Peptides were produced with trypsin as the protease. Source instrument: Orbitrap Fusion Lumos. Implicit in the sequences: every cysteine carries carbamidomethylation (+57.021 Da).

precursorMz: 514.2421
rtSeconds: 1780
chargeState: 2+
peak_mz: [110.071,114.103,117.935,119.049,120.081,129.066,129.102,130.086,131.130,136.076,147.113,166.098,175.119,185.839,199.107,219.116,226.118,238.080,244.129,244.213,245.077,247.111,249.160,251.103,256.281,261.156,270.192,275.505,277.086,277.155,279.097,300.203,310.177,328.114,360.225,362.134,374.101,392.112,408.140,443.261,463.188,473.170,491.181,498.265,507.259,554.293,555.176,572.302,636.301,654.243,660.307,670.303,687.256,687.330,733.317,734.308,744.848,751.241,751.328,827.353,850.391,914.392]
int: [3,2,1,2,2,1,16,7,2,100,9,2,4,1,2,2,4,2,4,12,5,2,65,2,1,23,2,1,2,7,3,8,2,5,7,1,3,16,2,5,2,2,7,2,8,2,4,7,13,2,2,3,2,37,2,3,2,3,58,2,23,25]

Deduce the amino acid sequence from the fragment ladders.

From precursor m/z 514.2421 and charge 2+, the neutral mass comes to 1026.470 Da.

y ladder, read from the C-terminal end, beginning with water plus a proton (19.018):
y1 147.113: +128.095 = K
y2 261.156: +114.043 = N
y3 360.225: +99.069 = V
y4 507.259: +147.034 = M(+15.99)
y5 636.301: +129.042 = E
y6 751.328: +115.027 = D
y7 914.392: +163.064 = Y
How far from the last y ion to MH+? 113.08 = L/I

LYDEM[+15.9949]VNK matches; calculated mass 1026.469 Da. The steps do not tell L from I, so the letters chosen there are not shown by the ladders.

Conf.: firm, 99%
Annotation: y1 147.113, y2 261.156, y3 360.225, y4 507.259, y5 636.301, y6 751.328, y7 914.392, b2 277.155, y1-H2O 129.102, y1-NH3 130.086, y2-NH3 244.129, y4-CH4SO 443.261, y5-CH4SO 572.302, y6-CH4SO 687.330, y6-H2O 733.317, y6-NH3 734.308, y7-CH4SO 850.391, a2 249.160, internal M[+15.9949]V-CO 219.116, internal DE 245.077, internal M[+15.9949]V 247.111, internal YD-CO 251.103, internal EM[+15.9949] 277.086, internal YD 279.097, internal DEM[+15.9949]-H2O 374.101, internal DEM[+15.9949] 392.112, internal YDE 408.140, internal DEM[+15.9949]V 491.181, internal YDEM[+15.9949] 555.176, immonium Y 136.076